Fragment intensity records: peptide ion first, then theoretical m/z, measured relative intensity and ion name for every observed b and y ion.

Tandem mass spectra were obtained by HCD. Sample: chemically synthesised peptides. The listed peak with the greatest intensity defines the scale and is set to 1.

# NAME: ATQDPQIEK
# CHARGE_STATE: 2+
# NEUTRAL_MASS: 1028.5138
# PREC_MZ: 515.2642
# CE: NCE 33
M/Z|height|Annotation
147.113|0.10|y1
173.092|0.16|b2
276.155|0.11|y2
307.679|0.11|y5 2+
389.239|0.16|y3
416.178|0.04|b4
429.222|0.02|y7 2+
479.746|0.02|y8 2+
517.298|0.05|y4
614.351|1.00|y5
729.378|0.33|y6
754.373|0.08|b7
857.436|0.20|y7
958.484|0.02|y8

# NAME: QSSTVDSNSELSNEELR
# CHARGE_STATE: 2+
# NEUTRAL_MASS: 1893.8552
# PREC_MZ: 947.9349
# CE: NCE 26
M/Z|height|Annotation
175.119|0.20|y1
216.098|0.23|b2
288.203|0.20|y2
303.130|0.08|b3
404.178|0.12|b4
417.246|0.17|y3
503.246|0.18|b5
546.288|0.17|y4
618.273|0.17|b6
660.331|0.29|y5
705.305|0.05|b7
746.350|0.06|y13 2+
747.363|0.91|y6
796.874|0.04|y14 2+
819.348|0.02|b8
840.390|0.11|y15 2+
860.447|0.55|y7
883.906|0.04|y16 2+
906.380|0.02|b9
989.490|0.29|y8
1035.422|0.08|b10
1076.522|0.48|y9
1148.507|0.10|b11
1190.565|0.37|y10
1277.597|0.52|y11
1392.624|1.00|y12
1478.624|0.01|b14
1491.692|0.15|y13
1592.740|0.07|y14
1679.772|0.06|y15

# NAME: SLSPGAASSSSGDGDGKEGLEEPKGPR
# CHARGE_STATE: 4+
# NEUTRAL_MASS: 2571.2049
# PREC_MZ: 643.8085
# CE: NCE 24
M/Z|height|Annotation
201.123|0.29|b2
277.674|0.03|y5 2+
288.155|0.19|b3
490.251|0.03|y14 3+
554.341|0.02|y5
605.622|0.03|y18 3+
634.633|0.05|y19 3+
648.849|0.03|y12 2+
663.643|0.11|y20 3+
687.322|0.16|y21 3+
711.001|0.06|y22 3+
730.009|0.16|y23 3+
734.873|0.03|y14 2+
762.359|1.00|y24 3+
791.370|0.60|y25 3+
792.387|0.24|y15 2+
820.897|0.03|y16 2+
864.413|0.02|y17 2+
907.929|0.02|y18 2+
951.445|0.03|y19 2+
994.961|0.05|y20 2+
1030.480|0.03|y21 2+

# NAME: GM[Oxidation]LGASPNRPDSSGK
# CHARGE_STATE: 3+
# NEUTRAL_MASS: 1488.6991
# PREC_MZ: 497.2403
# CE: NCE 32
M/Z|height|Annotation
147.113|0.02|y1
205.064|0.72|b2
318.148|0.08|b3
373.693|0.34|y7 2+
375.170|0.02|b4
430.715|0.11|y8 2+
446.207|0.02|b5
479.241|0.77|y9 2+
522.757|0.42|y10 2+
533.239|0.04|b6
558.276|0.04|y11 2+
586.786|0.31|y12 2+
643.328|0.28|y13 2+
746.379|1.00|y7
860.422|0.13|y8
957.475|0.39|y9
1044.507|0.04|y10
1115.544|0.01|y11
1172.565|0.01|y12

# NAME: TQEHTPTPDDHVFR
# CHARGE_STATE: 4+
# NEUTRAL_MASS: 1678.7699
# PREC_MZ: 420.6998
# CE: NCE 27
M/Z|height|Annotation
175.119|0.06|y1
230.114|0.14|b2
248.611|0.05|b4 2+
279.661|0.22|y4 2+
295.812|0.04|y7 3+
299.135|0.06|b5 2+
322.187|0.23|y2
337.174|0.47|y5 2+
359.156|0.03|b3
361.845|0.13|y9 3+
394.688|0.08|y6 2+
421.256|0.35|y3
441.214|0.08|y11 3+
443.214|1.00|y7 2+
484.229|0.06|y12 3+
493.738|0.20|y8 2+
496.215|0.15|b4
526.915|0.05|y13 3+
542.265|0.18|y9 2+
558.315|0.11|y4
592.788|0.09|y10 2+
597.263|0.07|b5
661.318|0.02|y11 2+
673.342|0.11|y5
788.369|0.11|y6
795.363|0.03|b7
885.421|0.44|y7
986.469|0.04|y8

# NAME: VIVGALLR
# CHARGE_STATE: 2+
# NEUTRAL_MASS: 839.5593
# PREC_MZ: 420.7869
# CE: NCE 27
M/Z|height|Annotation
175.119|0.03|y1
213.160|0.29|b2
312.228|0.01|b3
314.711|0.02|y6 2+
401.287|0.02|y3
472.324|0.04|y4
529.346|0.36|y5
628.414|1.00|y6
741.498|0.06|y7

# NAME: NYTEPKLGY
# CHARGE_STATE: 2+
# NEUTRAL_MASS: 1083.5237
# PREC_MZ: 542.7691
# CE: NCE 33
M/Z|height|Annotation
182.081|0.28|y1
239.103|0.09|y2
278.114|0.22|b2
289.171|0.02|y5 2+
352.187|0.04|y3
379.161|0.05|b3
480.282|0.07|y4
577.334|1.00|y5
706.377|0.11|y6
807.425|0.37|y7
903.457|0.07|b8
970.488|0.03|y8

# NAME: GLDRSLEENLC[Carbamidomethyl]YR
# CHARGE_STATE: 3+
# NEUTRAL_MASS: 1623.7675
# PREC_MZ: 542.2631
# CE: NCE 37
M/Z|height|Annotation
171.113|0.08|b2
175.119|0.48|y1
249.610|0.02|y3 2+
306.152|0.03|y4 2+
338.182|0.39|y2
442.241|0.12|b4
498.213|1.00|y3
529.273|0.22|b5
611.297|0.47|y4
642.357|0.56|b6
670.325|0.07|y10 2+
725.340|0.42|y5
727.838|0.20|y11 2+
771.400|0.48|b7
854.383|0.19|y6
900.442|0.23|b8
983.425|0.09|y7
1014.485|0.22|b9